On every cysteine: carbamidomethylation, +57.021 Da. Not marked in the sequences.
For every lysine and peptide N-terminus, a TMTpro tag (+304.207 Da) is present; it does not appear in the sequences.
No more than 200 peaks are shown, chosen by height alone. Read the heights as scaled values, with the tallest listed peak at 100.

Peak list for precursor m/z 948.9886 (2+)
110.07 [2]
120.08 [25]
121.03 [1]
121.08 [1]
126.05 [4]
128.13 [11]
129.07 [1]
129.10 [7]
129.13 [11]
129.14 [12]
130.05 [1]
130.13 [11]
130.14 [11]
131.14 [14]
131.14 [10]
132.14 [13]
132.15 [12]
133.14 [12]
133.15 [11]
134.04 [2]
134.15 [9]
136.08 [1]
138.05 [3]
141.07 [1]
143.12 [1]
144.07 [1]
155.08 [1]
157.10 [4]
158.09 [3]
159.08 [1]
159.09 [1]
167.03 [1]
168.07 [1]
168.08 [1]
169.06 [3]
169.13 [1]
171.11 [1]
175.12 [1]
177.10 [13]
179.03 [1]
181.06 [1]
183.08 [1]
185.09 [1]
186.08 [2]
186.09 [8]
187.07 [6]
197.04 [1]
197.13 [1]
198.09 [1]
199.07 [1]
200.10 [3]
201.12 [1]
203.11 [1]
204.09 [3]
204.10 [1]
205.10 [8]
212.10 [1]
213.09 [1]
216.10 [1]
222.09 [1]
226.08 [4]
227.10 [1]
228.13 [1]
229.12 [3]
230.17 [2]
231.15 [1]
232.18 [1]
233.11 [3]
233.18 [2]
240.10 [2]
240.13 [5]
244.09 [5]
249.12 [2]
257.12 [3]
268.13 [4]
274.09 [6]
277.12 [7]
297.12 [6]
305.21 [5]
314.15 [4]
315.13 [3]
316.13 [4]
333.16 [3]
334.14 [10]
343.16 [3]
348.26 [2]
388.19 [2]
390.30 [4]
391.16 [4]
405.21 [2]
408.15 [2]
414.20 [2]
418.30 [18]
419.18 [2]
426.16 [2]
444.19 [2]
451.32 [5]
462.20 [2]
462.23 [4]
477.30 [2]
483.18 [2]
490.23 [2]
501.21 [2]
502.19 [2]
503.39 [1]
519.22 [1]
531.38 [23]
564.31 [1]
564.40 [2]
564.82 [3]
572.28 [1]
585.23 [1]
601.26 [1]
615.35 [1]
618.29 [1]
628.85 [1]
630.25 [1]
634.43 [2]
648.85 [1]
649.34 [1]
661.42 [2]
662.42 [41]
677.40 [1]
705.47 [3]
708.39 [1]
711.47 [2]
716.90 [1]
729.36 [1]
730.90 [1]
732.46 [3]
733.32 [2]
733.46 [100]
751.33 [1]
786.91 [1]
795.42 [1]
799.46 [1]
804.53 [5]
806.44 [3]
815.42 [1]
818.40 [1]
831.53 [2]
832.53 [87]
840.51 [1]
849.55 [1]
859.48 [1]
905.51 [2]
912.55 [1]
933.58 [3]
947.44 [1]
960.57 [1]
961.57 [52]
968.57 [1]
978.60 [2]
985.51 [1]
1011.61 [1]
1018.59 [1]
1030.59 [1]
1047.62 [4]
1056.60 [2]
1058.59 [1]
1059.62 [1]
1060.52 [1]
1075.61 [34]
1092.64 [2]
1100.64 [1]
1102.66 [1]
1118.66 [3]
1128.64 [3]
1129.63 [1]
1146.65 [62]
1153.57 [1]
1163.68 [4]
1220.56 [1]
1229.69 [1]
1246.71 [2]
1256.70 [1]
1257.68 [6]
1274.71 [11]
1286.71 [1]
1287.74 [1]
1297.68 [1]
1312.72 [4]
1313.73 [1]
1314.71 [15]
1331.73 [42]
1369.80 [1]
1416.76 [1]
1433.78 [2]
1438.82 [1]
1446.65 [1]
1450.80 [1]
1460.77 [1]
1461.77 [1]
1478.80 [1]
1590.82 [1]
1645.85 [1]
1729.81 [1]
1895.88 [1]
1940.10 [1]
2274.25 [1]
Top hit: LLMAVENAQGFEGVD [almost certain, 99%]
Modified residues: only the fixed ones
Precursor error: +0.2 ppm
Bond coverage: 12 of 14
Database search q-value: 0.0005
Source protein: HECT-type E3 ubiquitin transferase (Nedd4l, A0A0G2JUY1)
Location: 1207-1221
Taxon: Rattus norvegicus
Fragment matches: {"120.08": "Imm-F", "121.08": "Imm-F 13C", "128.13": "reporter", "129.10": "int GV-CO", "129.13": "reporter", "129.14": "reporter", "130.13": "reporter", "130.14": "reporter", "131.14": "reporter", "131.14": "reporter", "132.14": "reporter", "132.15": "reporter", "133.14": "reporter", "133.15": "reporter", "134.15": "reporter", "143.12": "int AV-CO", "157.10": "int GV", "158.09": "int NA-CO", "159.08": "int EG-CO", "169.06": "int EG-H2O", "171.11": "int AV", "177.10": "int GF-CO", "186.09": "int NA", "187.07": "int EG", "200.10": "int AQ", "201.12": "int VE-CO", "205.10": "int GF", "216.10": "int EN-CO", "226.08": "int EN-H2O", "229.12": "int VE", "233.11": "y2", "244.09": "int EN", "249.12": "int FE-CO", "257.12": "int AQG", "277.12": "int FE", "297.12": "int ENA-H2O", "305.21": "cleaved tag", "314.15": "int NAQ", "315.13": "int ENA", "316.13": "int GFE-H2O", "333.16": "int QGF", "334.14": "int GFE", "343.16": "int VEN", "390.30": "a1", "391.16": "int GFEG", "414.20": "int AVEN", "418.30": "b1", "419.18": "y4", "462.20": "int QGFE", "503.39": "a2", "531.38": "b2", "634.43": "a3", "662.42": "b3", "705.47": "a4", "733.32": "y7-H2O", "733.46": "b4", "751.33": "y7", "804.53": "a5", "832.53": "b5", "933.58": "a6", "961.57": "b6", "1047.62": "a7", "1058.59": "b7-NH3", "1075.61": "b7", "1118.66": "a8", "1128.64": "b8-H2O", "1129.63": "b8-NH3", "1146.65": "b8", "1246.71": "a9", "1256.70": "b9-H2O", "1257.68": "b9-NH3", "1274.71": "b9", "1314.71": "b10-NH3", "1331.73": "b10", "1450.80": "a11", "1461.77": "b11-NH3", "1478.80": "b11", "1590.82": "b12-NH3"}

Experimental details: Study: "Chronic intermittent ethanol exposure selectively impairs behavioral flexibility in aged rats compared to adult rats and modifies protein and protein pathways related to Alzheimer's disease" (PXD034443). The material is from Rattus norvegicus. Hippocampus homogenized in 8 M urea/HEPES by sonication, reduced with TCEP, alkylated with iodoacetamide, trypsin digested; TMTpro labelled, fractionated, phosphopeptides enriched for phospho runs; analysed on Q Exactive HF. The sample: material: hippocampus; time: aged (70 weeks old at start); tmt mix: ethanol gavage and water gavage rats; fraction: 2. Proteolytic enzyme: trypsin. Data acquired on Q Exactive HF.